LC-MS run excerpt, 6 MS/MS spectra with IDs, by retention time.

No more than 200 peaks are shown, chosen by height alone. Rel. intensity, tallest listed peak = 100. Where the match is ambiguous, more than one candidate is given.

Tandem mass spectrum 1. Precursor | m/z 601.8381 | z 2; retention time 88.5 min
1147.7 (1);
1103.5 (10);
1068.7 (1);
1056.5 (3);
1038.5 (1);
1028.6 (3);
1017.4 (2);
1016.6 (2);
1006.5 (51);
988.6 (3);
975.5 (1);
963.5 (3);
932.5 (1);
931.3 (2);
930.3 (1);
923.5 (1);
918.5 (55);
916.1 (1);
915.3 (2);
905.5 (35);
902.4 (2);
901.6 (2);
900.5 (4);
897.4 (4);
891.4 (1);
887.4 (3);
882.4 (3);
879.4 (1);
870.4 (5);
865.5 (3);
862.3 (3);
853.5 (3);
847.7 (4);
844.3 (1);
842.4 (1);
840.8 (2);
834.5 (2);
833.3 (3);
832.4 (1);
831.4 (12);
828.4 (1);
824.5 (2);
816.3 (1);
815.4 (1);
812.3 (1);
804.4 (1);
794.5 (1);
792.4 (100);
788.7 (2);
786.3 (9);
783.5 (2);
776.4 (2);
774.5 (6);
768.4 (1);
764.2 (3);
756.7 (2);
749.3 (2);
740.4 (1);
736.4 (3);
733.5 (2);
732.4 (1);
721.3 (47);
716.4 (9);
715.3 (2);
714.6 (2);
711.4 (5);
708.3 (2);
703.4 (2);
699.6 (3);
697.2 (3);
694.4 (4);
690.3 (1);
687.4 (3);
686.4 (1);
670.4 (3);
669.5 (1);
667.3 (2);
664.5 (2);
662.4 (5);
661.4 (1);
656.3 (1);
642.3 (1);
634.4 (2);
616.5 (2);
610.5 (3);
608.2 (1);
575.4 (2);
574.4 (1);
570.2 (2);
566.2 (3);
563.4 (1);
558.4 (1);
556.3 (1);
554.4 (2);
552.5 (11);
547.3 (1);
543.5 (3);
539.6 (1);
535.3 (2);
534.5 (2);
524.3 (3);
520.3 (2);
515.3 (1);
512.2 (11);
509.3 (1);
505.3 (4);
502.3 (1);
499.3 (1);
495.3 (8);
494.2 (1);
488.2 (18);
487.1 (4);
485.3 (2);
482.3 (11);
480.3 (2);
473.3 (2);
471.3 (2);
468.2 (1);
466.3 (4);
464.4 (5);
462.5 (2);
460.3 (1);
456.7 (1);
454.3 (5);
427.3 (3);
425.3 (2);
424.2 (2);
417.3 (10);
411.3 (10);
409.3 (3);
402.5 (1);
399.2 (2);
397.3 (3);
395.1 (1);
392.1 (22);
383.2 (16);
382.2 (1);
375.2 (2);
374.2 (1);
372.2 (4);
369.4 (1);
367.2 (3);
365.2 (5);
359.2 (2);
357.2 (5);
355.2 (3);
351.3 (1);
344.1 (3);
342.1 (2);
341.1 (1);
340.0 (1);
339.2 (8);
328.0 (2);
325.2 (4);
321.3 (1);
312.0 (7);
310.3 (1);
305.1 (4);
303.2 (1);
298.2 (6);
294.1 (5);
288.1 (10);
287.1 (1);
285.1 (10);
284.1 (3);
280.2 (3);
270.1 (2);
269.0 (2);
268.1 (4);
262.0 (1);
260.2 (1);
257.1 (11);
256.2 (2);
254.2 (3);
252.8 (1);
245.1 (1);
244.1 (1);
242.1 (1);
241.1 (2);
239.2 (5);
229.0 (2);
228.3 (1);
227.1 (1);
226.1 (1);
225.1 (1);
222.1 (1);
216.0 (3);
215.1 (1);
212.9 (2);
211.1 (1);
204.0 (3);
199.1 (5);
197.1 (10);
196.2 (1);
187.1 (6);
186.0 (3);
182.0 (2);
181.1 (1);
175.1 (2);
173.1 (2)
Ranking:
1. VPTIAESISTGK: near certain, 99%
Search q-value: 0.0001 | Taxon: Leishmania donovani | Stretches of unproven order: E6-S7, T10-G11
Marked peaks: y3 (305.1), y4 (392.1), y5 (505.3), y7 (721.3), y8 (792.4), y9 (905.5), y10 (1006.5), y11 (1103.5), y11(2+) (552.5), b2 (197.1), b3 (298.2), b4 (411.3), b5 (482.3), b11 (1056.5), y2-NH3 (187.1), y4-NH3 (375.2), y5-NH3 (488.2), y8-H2O (774.5), b3-H2O (280.2), b5-H2O (464.4), a4 (383.2), a5 (454.3), a11 (1028.6)

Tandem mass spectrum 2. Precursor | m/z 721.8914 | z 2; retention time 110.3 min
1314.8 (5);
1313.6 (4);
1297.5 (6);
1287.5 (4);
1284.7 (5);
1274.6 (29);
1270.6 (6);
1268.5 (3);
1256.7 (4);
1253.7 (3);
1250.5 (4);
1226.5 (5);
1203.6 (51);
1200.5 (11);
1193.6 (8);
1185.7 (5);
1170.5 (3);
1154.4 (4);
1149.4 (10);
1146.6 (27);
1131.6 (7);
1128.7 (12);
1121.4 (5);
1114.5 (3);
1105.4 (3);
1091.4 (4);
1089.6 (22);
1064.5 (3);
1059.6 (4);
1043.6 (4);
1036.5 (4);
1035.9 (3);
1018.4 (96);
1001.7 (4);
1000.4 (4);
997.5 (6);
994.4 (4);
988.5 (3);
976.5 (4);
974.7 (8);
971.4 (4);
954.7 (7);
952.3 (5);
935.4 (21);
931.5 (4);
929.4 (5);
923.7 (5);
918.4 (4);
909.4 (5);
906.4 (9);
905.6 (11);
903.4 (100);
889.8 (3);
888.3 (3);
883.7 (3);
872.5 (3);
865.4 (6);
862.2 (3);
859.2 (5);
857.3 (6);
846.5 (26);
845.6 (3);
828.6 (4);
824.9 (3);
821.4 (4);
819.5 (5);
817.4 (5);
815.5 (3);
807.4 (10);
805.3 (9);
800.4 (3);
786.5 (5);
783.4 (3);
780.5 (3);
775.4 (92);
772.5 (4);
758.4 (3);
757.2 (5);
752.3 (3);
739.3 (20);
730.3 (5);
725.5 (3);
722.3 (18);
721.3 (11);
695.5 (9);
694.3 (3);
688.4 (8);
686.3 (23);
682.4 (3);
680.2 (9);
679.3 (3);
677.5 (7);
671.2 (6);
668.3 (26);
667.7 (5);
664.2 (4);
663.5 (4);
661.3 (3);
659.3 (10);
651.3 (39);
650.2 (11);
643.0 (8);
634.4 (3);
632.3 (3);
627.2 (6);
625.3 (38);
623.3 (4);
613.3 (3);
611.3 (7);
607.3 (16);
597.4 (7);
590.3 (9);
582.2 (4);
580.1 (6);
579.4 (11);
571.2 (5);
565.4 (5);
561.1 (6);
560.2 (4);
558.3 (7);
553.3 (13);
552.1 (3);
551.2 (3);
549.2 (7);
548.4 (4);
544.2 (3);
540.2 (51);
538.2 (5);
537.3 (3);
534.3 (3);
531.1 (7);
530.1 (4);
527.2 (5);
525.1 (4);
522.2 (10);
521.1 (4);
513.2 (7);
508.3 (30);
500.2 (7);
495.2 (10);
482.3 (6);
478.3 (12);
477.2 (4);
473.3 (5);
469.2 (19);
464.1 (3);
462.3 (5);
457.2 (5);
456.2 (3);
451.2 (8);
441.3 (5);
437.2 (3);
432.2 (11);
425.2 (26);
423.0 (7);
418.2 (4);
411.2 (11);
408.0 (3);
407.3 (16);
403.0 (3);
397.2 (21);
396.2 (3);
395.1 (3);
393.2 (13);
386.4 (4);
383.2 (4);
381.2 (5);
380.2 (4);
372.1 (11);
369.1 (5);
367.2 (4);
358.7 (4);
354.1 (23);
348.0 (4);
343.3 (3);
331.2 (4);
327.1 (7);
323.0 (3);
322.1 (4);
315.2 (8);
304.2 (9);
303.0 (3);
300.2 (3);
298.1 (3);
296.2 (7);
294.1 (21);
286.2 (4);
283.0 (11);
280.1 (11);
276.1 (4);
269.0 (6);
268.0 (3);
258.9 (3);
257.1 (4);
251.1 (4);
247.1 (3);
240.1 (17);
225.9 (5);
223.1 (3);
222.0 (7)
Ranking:
1. APAGGADGAAPVTLFK: near certain, 99%
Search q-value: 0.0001 | Stretches of unproven order: A1-P2, F15-K16
Marked peaks: y2 (294.1), y3 (407.3), y4 (508.3), y5 (607.3), y7 (775.4), y8 (846.5), y9 (903.4), y10 (1018.4), y11 (1089.6), y12 (1146.6), y13 (1203.6), y14 (1274.6), b3 (240.1), b5 (354.1), b6 (425.2), b7 (540.2), b9 (668.3), b10 (739.3), b12 (935.4), b13 (1036.5), b14 (1149.4), y2-H2O (276.1), y5-NH3 (590.3), y7-NH3 (758.4), b7-H2O (522.2), b9-H2O (650.2), b14-H2O (1131.6), a6 (397.2), y15(2+) or y6-H2O (686.3)

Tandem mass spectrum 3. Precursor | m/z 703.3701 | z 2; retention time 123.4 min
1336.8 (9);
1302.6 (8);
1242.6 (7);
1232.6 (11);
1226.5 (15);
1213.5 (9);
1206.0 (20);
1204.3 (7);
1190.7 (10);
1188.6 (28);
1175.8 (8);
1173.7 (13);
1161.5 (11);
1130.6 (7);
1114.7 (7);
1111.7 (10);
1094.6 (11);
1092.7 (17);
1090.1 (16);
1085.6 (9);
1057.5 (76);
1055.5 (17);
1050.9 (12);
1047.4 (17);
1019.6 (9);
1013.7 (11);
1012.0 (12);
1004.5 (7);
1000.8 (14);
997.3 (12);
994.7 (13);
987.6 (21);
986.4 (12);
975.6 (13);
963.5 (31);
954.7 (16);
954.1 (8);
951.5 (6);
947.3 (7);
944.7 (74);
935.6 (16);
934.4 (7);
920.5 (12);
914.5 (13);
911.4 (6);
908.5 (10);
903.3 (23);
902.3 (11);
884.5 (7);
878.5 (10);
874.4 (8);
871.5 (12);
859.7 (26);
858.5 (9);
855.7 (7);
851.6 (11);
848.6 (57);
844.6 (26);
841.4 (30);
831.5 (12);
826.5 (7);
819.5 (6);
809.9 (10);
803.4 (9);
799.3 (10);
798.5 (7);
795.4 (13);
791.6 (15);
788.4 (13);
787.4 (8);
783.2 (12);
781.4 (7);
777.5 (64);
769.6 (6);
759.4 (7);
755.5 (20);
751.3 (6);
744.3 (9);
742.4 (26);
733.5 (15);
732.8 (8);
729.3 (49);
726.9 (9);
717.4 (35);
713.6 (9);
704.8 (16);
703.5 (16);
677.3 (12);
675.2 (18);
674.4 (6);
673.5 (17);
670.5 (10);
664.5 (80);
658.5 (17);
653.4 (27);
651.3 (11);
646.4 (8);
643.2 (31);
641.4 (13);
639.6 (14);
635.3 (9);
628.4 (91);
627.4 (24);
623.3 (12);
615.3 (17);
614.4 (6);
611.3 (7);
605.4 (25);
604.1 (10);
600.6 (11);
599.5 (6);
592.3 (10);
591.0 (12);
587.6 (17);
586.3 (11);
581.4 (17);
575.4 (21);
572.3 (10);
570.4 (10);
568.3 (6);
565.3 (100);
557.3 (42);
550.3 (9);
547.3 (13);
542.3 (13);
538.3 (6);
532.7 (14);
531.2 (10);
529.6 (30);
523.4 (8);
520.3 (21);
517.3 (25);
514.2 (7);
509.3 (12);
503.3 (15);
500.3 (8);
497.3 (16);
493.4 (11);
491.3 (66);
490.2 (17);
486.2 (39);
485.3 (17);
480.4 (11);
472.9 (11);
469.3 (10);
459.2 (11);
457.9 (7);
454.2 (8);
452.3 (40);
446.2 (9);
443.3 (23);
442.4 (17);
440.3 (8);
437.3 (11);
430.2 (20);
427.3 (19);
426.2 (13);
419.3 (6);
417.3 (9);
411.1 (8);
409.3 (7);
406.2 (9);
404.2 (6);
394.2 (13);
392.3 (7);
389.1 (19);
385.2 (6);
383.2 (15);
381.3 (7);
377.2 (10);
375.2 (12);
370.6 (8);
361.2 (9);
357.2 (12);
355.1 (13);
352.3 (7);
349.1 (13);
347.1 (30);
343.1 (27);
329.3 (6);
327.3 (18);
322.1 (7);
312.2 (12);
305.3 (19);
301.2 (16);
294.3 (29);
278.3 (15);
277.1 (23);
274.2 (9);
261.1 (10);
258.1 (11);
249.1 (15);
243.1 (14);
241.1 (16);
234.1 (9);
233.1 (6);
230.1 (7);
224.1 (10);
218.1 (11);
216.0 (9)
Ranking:
1. AELEDALVLM[Oxidation]SAK: near certain, 99%
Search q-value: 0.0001 | Taxon: Leishmania donovani | Stretches of unproven order: A1-E4, A12-K13
Marked peaks: y2 (218.1), y3 (305.3), y4 (452.3), y5 (565.3), y6 (664.5), y7 (777.5), y8 (848.6), y9 (963.5), b4 (443.3), b7 (742.4), b8 (841.4), b11 (1188.6), y7-H2O (759.4), b6-H2O (611.3)

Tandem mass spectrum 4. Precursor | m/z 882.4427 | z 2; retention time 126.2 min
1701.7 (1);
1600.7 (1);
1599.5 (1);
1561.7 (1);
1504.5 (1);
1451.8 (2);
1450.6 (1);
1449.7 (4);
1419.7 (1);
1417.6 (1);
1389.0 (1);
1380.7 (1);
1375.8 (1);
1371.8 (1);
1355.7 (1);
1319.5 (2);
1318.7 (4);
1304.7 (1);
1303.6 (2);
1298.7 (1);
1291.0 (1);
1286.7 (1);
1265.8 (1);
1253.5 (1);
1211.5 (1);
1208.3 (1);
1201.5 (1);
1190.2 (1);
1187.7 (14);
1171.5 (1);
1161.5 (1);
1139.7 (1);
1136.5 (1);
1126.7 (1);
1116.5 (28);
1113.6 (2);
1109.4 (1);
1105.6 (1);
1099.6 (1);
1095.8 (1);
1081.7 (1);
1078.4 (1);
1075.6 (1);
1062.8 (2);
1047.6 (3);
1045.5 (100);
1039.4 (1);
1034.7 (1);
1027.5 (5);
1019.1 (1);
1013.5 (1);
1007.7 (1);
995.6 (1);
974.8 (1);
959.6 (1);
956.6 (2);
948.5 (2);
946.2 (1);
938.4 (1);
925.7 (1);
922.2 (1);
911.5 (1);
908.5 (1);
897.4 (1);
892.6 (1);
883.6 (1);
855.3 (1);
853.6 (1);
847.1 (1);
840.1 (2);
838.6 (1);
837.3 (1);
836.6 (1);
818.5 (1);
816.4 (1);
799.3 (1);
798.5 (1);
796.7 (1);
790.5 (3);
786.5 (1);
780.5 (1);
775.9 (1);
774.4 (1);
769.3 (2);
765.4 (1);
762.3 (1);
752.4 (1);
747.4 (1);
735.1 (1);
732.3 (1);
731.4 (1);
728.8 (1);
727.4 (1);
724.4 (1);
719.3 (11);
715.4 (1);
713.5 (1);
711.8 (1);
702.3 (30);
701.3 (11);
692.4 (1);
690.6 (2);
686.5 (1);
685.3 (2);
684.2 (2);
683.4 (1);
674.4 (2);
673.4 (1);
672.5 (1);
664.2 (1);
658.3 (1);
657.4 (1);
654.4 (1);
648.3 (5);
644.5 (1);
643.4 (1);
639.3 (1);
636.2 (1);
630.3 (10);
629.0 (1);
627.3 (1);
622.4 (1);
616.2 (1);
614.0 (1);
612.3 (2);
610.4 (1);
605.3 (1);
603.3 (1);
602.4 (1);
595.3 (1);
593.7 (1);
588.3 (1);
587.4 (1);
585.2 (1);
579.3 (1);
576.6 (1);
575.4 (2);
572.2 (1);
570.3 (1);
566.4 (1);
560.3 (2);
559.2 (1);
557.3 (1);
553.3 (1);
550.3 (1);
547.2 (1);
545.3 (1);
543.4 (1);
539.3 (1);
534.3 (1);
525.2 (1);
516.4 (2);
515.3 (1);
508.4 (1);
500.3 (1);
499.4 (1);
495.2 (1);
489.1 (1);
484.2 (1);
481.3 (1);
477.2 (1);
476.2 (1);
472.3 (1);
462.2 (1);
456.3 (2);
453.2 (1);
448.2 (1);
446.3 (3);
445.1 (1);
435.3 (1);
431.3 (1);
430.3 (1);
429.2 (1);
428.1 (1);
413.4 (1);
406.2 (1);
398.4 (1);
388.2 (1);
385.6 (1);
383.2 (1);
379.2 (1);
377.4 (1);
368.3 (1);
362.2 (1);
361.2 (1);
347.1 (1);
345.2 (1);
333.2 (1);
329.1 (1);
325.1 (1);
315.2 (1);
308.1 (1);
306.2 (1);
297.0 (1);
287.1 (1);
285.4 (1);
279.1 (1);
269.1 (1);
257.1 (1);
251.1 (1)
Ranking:
1. NTVMMAAPGTSQLDSLK: near certain, 99%
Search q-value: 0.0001 | Stretches of unproven order: N1-V3, G9-T10, S11-K17
Marked peaks: y7 (790.5), y9 (948.5), y10 (1045.5), y11 (1116.5), y12 (1187.7), y13 (1318.7), y14 (1449.7), b4 (446.3), b6 (648.3), b7 (719.3), y10-H2O (1027.5), b6-H2O (630.3), b7-H2O (701.3), b7-NH3 (702.3), y14+i (1450.6)

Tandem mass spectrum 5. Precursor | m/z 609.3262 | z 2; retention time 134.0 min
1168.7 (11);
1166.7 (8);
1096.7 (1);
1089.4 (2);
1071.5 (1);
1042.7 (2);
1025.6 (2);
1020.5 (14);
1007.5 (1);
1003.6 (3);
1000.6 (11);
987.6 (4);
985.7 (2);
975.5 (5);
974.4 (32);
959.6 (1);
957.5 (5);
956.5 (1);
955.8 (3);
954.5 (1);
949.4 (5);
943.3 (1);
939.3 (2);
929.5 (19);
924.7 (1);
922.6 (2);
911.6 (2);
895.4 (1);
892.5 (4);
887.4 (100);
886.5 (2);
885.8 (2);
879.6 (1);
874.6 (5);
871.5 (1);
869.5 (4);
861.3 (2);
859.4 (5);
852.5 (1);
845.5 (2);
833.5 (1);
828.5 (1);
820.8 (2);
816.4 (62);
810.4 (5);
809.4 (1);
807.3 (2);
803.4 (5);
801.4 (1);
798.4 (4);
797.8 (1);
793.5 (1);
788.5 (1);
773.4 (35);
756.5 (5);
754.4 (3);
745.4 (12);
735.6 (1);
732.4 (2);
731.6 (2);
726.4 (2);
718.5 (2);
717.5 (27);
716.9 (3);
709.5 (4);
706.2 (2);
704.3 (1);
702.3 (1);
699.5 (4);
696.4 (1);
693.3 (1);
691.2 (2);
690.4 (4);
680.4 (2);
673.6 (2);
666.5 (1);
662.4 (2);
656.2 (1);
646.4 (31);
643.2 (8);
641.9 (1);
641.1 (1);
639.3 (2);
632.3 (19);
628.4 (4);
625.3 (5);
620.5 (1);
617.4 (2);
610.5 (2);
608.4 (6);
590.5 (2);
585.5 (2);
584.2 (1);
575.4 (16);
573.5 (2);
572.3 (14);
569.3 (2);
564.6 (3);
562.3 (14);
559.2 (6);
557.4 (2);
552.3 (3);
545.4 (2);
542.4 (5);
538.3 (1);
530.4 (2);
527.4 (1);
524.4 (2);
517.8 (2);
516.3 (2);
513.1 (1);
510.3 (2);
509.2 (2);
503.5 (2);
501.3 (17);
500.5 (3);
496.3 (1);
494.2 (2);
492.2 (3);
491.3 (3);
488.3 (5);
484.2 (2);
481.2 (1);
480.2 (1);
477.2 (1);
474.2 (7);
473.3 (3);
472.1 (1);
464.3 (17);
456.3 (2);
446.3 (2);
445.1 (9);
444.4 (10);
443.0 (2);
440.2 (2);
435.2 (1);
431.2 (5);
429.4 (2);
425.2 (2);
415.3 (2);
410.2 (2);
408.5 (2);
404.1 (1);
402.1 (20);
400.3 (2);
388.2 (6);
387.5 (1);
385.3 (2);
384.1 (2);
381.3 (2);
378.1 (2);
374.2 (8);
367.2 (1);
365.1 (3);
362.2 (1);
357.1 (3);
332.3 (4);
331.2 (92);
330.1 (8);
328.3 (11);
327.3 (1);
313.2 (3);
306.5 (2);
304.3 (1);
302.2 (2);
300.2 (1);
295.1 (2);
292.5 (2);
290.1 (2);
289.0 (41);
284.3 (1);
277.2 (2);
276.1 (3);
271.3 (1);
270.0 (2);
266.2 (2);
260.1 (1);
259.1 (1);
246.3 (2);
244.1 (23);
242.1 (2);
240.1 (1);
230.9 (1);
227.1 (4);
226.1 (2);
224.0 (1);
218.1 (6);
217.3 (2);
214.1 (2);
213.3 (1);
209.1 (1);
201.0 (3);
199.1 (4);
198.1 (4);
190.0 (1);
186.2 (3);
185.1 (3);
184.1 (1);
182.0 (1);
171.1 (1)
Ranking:
1. GC[Carbamidomethyl]AIVAAMLSPK: near certain, 99%
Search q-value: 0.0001 | Stretches of unproven order: G1-C2, P11-K12
Marked peaks: y2 (244.1), y3 (331.2), y4 (444.4), y5 (575.4), y6 (646.4), y7 (717.5), y8 (816.4), y9 (929.5), y10 (1000.6), b2 (218.1), b3 (289.0), b4 (402.1), b5 (501.3), b6 (572.3), b7 (643.2), b9 (887.4), b10 (974.4), y2-H2O (226.1), y6-H2O (628.4), y7-H2O (699.5), y8-H2O (798.4), b7-H2O (625.3), b9-H2O (869.5), a4 (374.2), a5 (473.3), y7+i (718.5), b10+i (975.5)

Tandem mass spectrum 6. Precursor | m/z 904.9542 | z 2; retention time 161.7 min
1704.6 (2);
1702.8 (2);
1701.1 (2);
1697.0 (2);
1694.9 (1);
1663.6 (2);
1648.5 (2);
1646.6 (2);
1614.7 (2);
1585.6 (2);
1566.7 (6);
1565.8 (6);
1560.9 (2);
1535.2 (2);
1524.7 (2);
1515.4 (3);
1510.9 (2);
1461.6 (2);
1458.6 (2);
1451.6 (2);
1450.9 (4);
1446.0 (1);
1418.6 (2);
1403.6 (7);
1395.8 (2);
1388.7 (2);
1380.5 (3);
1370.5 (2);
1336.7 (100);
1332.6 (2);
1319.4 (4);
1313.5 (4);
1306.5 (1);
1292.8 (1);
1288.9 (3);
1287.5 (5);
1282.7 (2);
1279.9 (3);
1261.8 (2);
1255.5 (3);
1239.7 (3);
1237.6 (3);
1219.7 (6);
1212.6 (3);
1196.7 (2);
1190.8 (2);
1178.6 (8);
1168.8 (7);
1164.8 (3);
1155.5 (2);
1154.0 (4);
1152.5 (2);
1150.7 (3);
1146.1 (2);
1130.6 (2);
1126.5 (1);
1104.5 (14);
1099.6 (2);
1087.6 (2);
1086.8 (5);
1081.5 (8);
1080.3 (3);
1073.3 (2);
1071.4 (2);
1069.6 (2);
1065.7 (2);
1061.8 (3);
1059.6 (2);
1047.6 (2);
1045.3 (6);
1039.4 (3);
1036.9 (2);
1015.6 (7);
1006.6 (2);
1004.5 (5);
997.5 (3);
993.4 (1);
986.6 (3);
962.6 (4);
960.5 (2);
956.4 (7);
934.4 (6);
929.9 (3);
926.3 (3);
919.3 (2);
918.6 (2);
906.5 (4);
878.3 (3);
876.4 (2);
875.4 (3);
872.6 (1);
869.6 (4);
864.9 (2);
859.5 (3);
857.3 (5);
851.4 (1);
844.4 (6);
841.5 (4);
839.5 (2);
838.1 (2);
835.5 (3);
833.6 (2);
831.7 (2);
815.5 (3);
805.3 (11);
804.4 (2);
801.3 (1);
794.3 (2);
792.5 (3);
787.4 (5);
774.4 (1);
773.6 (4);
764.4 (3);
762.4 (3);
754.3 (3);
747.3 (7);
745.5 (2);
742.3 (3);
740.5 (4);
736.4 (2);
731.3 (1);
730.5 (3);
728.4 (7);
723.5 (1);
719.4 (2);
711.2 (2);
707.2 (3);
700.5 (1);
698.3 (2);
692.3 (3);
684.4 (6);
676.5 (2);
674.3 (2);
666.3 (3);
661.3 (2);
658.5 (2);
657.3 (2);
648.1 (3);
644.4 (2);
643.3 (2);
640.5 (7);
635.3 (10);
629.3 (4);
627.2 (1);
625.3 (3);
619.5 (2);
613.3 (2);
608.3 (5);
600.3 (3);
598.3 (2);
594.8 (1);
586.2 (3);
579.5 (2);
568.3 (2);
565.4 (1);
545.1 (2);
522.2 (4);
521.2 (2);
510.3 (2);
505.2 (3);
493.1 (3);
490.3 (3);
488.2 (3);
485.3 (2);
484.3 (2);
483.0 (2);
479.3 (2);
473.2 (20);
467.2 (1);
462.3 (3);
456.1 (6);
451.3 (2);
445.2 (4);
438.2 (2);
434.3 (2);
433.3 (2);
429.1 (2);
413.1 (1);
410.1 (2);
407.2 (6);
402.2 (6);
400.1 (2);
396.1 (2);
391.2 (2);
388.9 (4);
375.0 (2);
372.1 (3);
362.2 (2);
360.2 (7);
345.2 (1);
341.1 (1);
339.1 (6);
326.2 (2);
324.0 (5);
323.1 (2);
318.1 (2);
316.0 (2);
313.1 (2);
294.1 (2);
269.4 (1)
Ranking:
1. AC[Carbamidomethyl]QLPASFEGLIDYPK: near certain, 99%
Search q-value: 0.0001 | Taxon: Leishmania donovani | Stretches of unproven order: A1-Q3, A6-S7, G10-L11, P15-K16
Marked peaks: y3 (407.2), y4 (522.2), y5 (635.3), y7 (805.3), y8 (934.4), y9 (1081.5), y11 (1239.7), y12 (1336.7), b3 (360.2), b4 (473.2), b7 (728.4), b8 (875.4), b9 (1004.5), b14 (1565.8), y4-NH3 (505.2), y7-H2O (787.4), b4-NH3 (456.1), b8-H2O (857.3), a4 (445.2), a6 (613.3), b8+i (876.4), b14+i (1566.7)

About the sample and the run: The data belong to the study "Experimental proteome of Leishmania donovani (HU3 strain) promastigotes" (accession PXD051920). The sample material stems from Leishmania donovani. Experimental condition: strain: HU3; material: promastigote cells; time: mid-logarithmic growth phase; medium: RPMI with 10% fetal bovine serum and hemin. For digestion, trypsin was used. The instrument in this experiment was LTQ Orbitrap Velos. MS2 resolution: low (0.5 m/z tolerance).